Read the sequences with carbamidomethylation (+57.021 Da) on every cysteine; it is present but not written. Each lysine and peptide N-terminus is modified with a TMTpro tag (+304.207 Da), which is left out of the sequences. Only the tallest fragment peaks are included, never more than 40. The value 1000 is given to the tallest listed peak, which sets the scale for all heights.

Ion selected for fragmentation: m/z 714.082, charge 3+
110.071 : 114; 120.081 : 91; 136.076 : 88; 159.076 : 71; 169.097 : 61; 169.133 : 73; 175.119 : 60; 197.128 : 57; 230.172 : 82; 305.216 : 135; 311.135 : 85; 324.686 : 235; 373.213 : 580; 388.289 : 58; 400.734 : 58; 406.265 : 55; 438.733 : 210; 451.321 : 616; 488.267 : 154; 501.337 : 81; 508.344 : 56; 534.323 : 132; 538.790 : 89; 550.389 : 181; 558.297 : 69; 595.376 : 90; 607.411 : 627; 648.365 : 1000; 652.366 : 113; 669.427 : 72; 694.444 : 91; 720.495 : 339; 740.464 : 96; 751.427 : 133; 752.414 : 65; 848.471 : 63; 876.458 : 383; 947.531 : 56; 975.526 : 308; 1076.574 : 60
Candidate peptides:
- TQNPMVTGTSVLGVK: firm
Elemental formula: C81[13C]14H164N20[15N]4O28S
Calculated mass: 2139.2219 Da
Bonds covered: 10 of 14
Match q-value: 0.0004
Protein match: Proteasome subunit beta type-4 (PSMB4, P28070)
Protein positions: 46-60
Organism: Homo sapiens
Order taken from the database: P4-M5, G8-V11
Matched peaks:
y1: 451.321
y2: 550.389
y3: 607.411
y4: 720.495
b1: 406.265
b2: 534.323
b3: 648.365
b5: 876.458
b6: 975.526
b7: 1076.574
a6: 947.531
int(TG): 159.076
tag ion: 305.216

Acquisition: Sample from Homo sapiens. Protein digestion was performed with trypsin. These are HCD spectra.